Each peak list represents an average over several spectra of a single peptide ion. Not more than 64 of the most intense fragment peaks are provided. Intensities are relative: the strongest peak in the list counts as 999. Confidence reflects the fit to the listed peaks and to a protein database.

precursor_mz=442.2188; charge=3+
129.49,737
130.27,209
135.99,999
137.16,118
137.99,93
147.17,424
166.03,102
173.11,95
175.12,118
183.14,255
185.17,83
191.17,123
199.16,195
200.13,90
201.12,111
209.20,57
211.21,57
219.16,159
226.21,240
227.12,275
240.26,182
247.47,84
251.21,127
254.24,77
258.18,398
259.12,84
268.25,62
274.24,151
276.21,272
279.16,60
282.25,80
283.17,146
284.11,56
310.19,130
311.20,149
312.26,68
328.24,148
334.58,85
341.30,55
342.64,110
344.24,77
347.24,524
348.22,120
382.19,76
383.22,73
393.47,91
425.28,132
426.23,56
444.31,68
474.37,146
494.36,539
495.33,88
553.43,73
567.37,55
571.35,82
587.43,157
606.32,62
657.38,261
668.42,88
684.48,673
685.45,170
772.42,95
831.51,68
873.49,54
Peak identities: 147.17 y1, 276.21 y2, 347.24 y3, 494.36 y4, 657.38 y5, 772.42 y6, 873.49 y7, 226.21 b2, 553.43 b5, 668.42 b6, 831.51 b7, 258.18 y2-H2O, 209.20 b2-NH3, 268.25 b5-H2O 2+, 135.99 Y immonium, 495.33 y4 isotope
Ranked matches:
  PKPETDYFAEK - 0.99
Mods: none; Elemental formula: C61H89N13O20; Intensity explained: 39%; Bond coverage: 8 of 10

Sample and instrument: Sampled organism(s): Zea mays. The spectra were recorded with HCD fragmentation. MS2 resolution: low (0.5 m/z tolerance).